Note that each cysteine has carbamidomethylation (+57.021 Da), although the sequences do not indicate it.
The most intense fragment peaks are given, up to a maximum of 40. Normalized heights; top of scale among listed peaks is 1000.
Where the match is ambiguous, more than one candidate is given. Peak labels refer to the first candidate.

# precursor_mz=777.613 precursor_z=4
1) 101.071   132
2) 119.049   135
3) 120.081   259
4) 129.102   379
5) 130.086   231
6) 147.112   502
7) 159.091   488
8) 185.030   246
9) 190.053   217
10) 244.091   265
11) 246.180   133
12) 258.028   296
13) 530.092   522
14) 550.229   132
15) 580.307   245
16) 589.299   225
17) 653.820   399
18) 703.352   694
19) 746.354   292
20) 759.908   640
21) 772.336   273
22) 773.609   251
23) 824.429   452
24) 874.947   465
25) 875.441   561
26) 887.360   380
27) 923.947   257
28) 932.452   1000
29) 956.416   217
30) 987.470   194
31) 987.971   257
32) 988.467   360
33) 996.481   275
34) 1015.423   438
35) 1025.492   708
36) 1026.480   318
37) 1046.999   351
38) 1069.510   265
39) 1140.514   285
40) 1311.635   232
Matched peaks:
y(1)	147.112
y(5)	580.307
y(11)^2	589.299
y(12)^2	653.820
y(13)^2	703.352
y(14)^2	759.908
y(15)^2	824.429
y(16)^2	874.947
y(17)^2	932.452
y(18)^2	996.481
y(19)^2	1046.999
b(6)	772.336
b(7)	887.360
b(8)	1015.423
y(1)-18	129.102
y(1)-17	130.086
y(17)-17^2	923.947
y(18)-18^2	987.470
y(18)-17^2	987.971
b(9)-17^2	550.229
int(DQ)	244.091
Q immonium	101.071
F immonium	120.081
W immonium	159.091
y(18)-17^2 isotope	988.467
Best candidate: WQRDGEDQTQDTELVETRPAGDGTFQK
Match probability: 0.99
PTMs: none
Theoretical neutral mass: 3106.4228 Da
Residues whose order the peaks leave open: W1-E6, T17-D22, G23-Q26

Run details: The sample was taken from Homo sapiens. Conditions of this sample: method: Q Exactive, LC-MS/MS. Fragmentation was carried out by HCD.